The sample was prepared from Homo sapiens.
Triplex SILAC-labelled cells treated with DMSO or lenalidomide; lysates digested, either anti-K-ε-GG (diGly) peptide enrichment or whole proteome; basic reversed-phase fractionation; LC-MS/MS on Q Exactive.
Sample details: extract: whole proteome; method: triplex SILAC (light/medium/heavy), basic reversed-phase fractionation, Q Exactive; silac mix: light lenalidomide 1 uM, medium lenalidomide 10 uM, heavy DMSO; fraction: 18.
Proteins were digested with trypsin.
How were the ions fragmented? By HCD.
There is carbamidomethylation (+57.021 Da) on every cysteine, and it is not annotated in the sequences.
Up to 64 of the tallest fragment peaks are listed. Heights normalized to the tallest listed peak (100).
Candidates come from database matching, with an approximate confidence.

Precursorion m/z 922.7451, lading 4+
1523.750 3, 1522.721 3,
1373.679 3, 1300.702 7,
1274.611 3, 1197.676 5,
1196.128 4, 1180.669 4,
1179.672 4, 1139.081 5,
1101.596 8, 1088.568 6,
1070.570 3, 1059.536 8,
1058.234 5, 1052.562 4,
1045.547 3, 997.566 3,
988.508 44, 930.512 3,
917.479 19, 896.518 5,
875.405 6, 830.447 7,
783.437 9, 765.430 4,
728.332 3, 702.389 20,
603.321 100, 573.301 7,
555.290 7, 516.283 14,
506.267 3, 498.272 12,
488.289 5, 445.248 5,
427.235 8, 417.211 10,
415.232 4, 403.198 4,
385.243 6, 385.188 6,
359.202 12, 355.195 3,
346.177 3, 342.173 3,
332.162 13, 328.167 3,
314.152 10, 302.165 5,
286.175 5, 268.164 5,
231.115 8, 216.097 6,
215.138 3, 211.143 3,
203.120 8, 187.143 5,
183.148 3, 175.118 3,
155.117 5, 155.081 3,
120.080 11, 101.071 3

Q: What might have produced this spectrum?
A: VMTIAPGLFGTPLLTSLPEKVCNFLASQVPFPSR
Estimated confidence: 99%
Not ruled out: none

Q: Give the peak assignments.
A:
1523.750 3 [unknown], 1522.721 3 [y13],
1373.679 3 [unknown], 1300.702 7 [y23^2],
1274.611 3 [unknown], 1197.676 5 [unknown],
1196.128 4 [unknown], 1180.669 4 [unknown],
1179.672 4 [unknown], 1139.081 5 [y20^2],
1101.596 8 [y10], 1088.568 6 [b11],
1070.570 3 [b11-H2O], 1059.536 8 [unknown],
1058.234 5 [y29^3], 1052.562 4 [unknown],
1045.547 3 [unknown], 997.566 3 [unknown],
988.508 44 [y9], 930.512 3 [b9],
917.479 19 [y8], 896.518 5 [unknown],
875.405 6 [unknown], 830.447 7 [y7],
783.437 9 [b8], 765.430 4 [b8-H2O],
728.332 3 [int(PEKVCN)], 702.389 20 [y6],
603.321 100 [y5], 573.301 7 [int(PGLFGT)],
555.290 7 [unknown], 516.283 14 [b5],
506.267 3 [y4], 498.272 12 [b5-H2O],
488.289 5 [a5], 445.248 5 [b4],
427.235 8 [b4-H2O], 417.211 10 [int(MTIA)],
415.232 4 [int(PGLF)], 403.198 4 [int(FGTP)],
385.243 6 [unknown], 385.188 6 [unknown],
359.202 12 [y3], 355.195 3 [int(PEK)],
346.177 3 [int(MTI)], 342.173 3 [y3-NH3],
332.162 13 [b3], 328.167 3 [int(MTI-H2O)],
314.152 10 [b3-H2O], 302.165 5 [y5^2],
286.175 5 [int(TIA)], 268.164 5 [int(PGL)],
231.115 8 [b2], 216.097 6 [int(SQ)],
215.138 3 [int(TI)], 211.143 3 [int(PL)],
203.120 8 [a2], 187.143 5 [int(TI-CO)],
183.148 3 [int(PL-CO)], 175.118 3 [y1],
155.117 5 [unknown], 155.081 3 [int(PG)],
120.080 11 [F immonium], 101.071 3 [Q immonium]